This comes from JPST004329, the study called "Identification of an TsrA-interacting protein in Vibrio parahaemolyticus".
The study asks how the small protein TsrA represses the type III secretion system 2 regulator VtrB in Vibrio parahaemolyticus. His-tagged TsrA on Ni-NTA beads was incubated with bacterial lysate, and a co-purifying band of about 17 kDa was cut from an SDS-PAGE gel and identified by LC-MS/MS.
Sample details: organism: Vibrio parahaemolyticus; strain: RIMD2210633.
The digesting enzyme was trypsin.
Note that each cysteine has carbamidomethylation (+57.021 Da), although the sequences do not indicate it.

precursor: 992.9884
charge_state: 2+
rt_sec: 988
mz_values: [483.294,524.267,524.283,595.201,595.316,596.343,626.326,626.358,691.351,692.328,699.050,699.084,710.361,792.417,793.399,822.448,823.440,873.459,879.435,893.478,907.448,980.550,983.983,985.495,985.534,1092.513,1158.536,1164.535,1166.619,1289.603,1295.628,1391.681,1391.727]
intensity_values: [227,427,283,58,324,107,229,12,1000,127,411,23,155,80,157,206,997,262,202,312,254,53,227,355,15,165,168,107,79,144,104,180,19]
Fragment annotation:
* 691.351 = y6
* 792.417 = y7 +T
* 907.448 = y8 +D
* 1092.513 = y10 +NA
* 524.267 = b5
* 595.316 = b6 +A
* 822.448 = b8 +NI
* 893.478 = b9 +A
* 1391.681 = b14
* 692.328 = b7-NH3
* 983.983 = p-H2O^2
Best match: (pyro)-QEVLAANIANADTPGYQAR
Confidence in the match: fairly high
Other candidates: none close
Modified residues: cyclisation to pyroglutamate on the N-terminus; Chemical formula: C85H133N25O30; Calculated monoisotopic mass: 1983.9650 Da; Error: -1.4 ppm; Matched intensity: 44%; Bonds covered: 8 of 18; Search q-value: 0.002